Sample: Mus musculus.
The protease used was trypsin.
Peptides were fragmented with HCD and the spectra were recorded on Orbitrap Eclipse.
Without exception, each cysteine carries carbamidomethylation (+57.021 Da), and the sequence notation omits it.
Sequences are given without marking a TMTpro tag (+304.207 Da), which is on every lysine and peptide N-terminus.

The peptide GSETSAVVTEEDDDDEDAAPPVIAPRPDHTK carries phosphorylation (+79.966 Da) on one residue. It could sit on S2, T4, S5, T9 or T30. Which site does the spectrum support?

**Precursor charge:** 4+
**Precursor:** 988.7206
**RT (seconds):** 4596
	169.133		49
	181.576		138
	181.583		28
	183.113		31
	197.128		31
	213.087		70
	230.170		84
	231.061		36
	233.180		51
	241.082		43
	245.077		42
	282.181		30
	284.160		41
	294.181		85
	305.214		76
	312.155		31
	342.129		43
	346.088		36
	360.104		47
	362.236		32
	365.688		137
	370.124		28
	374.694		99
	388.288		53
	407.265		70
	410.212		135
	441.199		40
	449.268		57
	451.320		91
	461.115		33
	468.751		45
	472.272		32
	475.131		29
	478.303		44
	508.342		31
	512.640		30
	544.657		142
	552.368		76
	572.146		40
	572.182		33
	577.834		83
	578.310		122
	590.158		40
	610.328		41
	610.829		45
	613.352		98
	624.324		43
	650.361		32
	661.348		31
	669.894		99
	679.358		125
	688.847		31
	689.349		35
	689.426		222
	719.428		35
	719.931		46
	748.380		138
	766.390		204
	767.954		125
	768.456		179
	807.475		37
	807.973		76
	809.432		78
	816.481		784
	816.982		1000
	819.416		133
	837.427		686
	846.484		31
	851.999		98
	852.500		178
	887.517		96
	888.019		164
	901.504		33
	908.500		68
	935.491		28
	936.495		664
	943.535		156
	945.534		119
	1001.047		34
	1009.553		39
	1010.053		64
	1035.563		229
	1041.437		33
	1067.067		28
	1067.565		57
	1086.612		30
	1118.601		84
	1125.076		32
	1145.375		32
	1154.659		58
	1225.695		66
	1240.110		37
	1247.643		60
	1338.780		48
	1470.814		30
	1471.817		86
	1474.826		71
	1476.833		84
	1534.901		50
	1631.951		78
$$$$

On the basis of b6 at 837.427, b7 at 936.495 and b8 at 1035.563, the site that fits is T9, not S5. The modification must be on T9, not on T4, to fit b6 at 837.427, b7 at 936.495 and b8 at 1035.563. ion(s): b6 at 837.427, b7 at 936.495 and b8 at 1035.563 | fits: T9 | does not fit: S2. T9 bears the modification, and the peptide is GSETSAVVT[+79.9663]EEDDDDEDAAPPVIAPRPDHTK.

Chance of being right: 0.99
Identified fragments:
169.13	int. PV-CO
197.13	int. PV
213.09	int. PD
231.06	int. DD
245.08	int. ED
282.18	int. IAP
294.18	int. PPV
305.21	intact tag
346.09	int. DDD
360.10	int. EDD
362.24	b1
407.27	int. PPVI
449.27	b2
451.32	y1
461.12	int. DDDD
475.13	int. EDDD
478.30	int. PPVIA
544.66	y12+++
552.37	y2
577.83	y7++
578.31	b3
613.35	y8++
661.35	b4-H2O
669.89	y9++
679.36	b4
689.43	y3
719.43	y10++
719.93	y10++ isotope
748.38	b5-H2O
766.39	b5
767.95	y11++
768.46	y11++ isotope
807.48	y12-H2O++
807.97	y12-NH3++
809.43	a6
816.48	y12++
816.98	y12++ isotope
819.42	b6-H2O
837.43	b6
852.00	y13++
852.50	y13++ isotope
887.52	y14++
888.02	y14++ isotope
901.50	y5
908.50	a7
936.50	b7
1001.05	y16-NH3++
1009.55	y16++
1010.05	y16++ isotope
1035.56	b8
1067.07	y17++
1067.57	y17++ isotope
1118.60	b9-H3PO4
1154.66	y7
1225.70	y8
1247.64	b10-H3PO4
1338.78	y9
1534.90	y11
1631.95	y12